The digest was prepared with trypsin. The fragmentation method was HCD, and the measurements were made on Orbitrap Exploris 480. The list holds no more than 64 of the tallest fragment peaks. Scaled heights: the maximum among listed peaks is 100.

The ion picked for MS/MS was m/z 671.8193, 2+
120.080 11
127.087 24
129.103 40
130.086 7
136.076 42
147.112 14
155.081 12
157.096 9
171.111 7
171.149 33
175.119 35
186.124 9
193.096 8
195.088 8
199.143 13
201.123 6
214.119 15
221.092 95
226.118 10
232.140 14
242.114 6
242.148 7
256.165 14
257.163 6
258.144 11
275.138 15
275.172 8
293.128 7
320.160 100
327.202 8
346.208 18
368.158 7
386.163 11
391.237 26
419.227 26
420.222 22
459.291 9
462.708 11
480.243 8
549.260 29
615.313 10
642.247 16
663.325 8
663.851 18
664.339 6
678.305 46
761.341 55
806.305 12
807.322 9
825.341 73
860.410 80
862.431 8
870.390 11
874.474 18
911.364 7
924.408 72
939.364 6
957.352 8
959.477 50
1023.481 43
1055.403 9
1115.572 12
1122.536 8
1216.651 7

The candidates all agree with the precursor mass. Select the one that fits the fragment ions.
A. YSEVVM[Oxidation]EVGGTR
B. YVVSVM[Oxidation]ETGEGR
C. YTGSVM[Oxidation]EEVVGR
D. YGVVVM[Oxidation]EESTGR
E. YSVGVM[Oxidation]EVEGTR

Answer: D
Counting the matched b and y ions gives 1 for A, 2 for B, 2 for C, 13 for D and 1 for E.

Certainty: 99%
Assigned peaks: 129.103 = internal GV-CO, 136.076 = imm Y, 157.096 = internal GV, 171.149 = internal VV-CO, 175.119 = y(1), 193.096 = a(2), 199.143 = internal VV, 221.092 = b(2), 232.140 = y(2), 256.165 = internal GVV, 320.160 = b(3), 391.237 = a(4), 419.227 = b(4), 420.222 = y(4), 462.708 = y(8) 2+, 549.260 = y(5), 678.305 = y(6), 761.341 = y(7)-CH4SO, 807.322 = y(7)-H2O, 825.341 = y(7), 860.410 = y(8)-CH4SO, 924.408 = y(8), 959.477 = y(9)-CH4SO, 1023.481 = y(9), 1115.572 = y(11)-CH4SO, 1122.536 = y(10)